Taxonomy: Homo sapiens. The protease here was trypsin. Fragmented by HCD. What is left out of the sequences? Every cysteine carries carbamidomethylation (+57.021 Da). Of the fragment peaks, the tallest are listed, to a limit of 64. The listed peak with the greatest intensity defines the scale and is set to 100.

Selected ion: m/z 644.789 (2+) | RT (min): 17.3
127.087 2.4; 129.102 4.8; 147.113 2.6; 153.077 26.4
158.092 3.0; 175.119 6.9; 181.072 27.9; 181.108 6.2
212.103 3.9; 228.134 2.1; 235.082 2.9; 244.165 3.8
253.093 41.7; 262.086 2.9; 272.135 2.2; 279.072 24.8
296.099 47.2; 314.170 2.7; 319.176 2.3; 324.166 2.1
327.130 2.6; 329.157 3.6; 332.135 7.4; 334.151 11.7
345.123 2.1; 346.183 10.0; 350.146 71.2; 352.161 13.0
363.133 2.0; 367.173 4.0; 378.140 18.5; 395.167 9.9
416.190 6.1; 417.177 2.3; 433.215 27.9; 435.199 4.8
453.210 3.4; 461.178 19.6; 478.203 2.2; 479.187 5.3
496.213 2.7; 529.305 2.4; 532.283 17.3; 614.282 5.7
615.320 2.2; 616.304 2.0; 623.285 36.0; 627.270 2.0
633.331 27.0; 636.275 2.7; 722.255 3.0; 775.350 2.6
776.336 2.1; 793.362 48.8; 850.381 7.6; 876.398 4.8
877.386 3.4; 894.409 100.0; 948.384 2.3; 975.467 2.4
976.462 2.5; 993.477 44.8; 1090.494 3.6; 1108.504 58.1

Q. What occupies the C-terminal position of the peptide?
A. Arginine [R].

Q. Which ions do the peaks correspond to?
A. y1 175.12 | y4 346.18 | y5 433.22 | y6 532.28 | y7 633.33 | y8 793.36 | y9 894.41 | y10 993.48 | y11 1108.50 | b1 181.07 | b2 296.10 | b3 395.17 | b4 496.21 | y1-NH3 158.09 | y3-NH3 272.14 | y4-NH3 329.16 | y5-NH3 416.19 | y7-H2O 615.32 | y7-NH3 616.30 | y8-H2O 775.35 | y8-NH3 776.34 | y9-H2O 876.40 | y9-NH3 877.39 | y10-H2O 975.47 | y11-H2O 1090.49 | b4-H2O 478.20 | a1 153.08 | a3 367.17 | parent-NH3++ 636.28 | int. TC 262.09 | int. TCT-H2O 345.12 | int. TCT 363.13 | y10-H2O isotope 976.46

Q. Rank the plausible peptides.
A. (carb)-HDVTCTVSGGGR (0.99)

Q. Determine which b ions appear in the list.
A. b1, b2, b3 and b4.

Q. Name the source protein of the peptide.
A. Small ribosomal subunit protein uS9m (MRPS9, P82933), residues 326 to 337.